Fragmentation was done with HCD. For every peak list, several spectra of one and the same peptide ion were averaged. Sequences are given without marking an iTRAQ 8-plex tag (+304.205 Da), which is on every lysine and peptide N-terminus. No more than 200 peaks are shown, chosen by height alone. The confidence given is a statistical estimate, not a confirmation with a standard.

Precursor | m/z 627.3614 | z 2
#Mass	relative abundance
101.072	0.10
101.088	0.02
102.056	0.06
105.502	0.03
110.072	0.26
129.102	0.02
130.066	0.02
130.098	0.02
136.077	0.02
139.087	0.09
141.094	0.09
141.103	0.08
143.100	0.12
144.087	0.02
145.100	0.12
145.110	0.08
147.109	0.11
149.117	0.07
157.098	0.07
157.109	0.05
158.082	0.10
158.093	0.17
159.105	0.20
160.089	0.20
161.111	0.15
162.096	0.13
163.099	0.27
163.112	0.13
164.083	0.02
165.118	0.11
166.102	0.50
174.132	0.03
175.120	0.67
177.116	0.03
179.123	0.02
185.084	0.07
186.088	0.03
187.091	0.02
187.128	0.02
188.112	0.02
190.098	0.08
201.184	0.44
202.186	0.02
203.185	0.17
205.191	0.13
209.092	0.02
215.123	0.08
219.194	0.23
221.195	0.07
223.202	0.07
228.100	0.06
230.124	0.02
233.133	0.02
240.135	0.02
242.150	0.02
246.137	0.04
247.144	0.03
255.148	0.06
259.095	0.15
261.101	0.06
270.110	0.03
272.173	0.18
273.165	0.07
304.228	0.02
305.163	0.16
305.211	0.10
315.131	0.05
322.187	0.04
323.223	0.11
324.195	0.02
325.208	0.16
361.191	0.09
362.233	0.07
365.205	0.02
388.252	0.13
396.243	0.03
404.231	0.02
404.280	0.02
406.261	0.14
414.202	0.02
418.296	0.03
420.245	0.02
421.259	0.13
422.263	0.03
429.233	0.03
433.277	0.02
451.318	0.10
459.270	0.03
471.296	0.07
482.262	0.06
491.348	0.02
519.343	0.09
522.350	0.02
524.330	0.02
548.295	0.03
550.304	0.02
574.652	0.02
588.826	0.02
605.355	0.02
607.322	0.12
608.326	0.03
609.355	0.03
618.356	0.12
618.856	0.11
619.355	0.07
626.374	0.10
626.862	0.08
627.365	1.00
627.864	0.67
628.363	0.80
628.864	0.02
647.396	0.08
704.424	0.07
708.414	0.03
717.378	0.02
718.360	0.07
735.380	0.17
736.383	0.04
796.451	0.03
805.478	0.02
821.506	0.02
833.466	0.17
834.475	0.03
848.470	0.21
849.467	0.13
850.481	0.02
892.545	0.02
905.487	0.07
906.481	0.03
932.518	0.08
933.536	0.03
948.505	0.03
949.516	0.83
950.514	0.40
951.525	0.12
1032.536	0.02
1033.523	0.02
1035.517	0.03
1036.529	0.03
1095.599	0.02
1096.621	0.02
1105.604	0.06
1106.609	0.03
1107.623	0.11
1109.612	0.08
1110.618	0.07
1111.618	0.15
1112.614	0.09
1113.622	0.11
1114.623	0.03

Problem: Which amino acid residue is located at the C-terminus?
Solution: R (arginine).

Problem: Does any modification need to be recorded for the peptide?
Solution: No modification to report.

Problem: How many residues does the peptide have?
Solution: 8 residues long.

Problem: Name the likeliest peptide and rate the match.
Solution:
1) TLQGEVFR (secure, 99%)

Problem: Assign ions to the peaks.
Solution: 101.072 -> Imm-Q | 102.056 -> Imm-E | 157.109 -> y1-H2O | 158.093 -> y1-NH3 | 175.120 -> y1 | 305.163 -> y2-NH3 | 305.211 -> intact tag | 315.131 -> int QGE | 322.187 -> y2 | 404.231 -> y3-NH3 | 406.261 -> b1 | 414.202 -> int QGEV | 421.259 -> y3 | 422.263 -> y3 13C | 491.348 -> a2 | 519.343 -> b2 | 550.304 -> y4 | 607.322 -> y5 | 608.326 -> y5 13C | 618.356 -> precursor-H2O^2+ | 618.856 -> precursor-H2O^2+ 13C | 619.355 -> precursor-H2O^2+ 13C2 | 627.365 -> precursor^2+ | 627.864 -> precursor^2+ 13C | 628.363 -> precursor^2+ 13C2 | 628.864 -> precursor^2+ 13C3 | 647.396 -> b3 | 704.424 -> b4 | 717.378 -> y6-H2O | 718.360 -> y6-NH3 | 735.380 -> y6 | 736.383 -> y6 13C | 805.478 -> a5 | 833.466 -> b5 | 834.475 -> b5 13C | 848.470 -> y7 | 849.467 -> y7 13C | 850.481 -> y7 13C2 | 932.518 -> b6 | 933.536 -> b6 13C

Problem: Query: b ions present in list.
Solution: b1, b2, b3, b4, b5 and b6.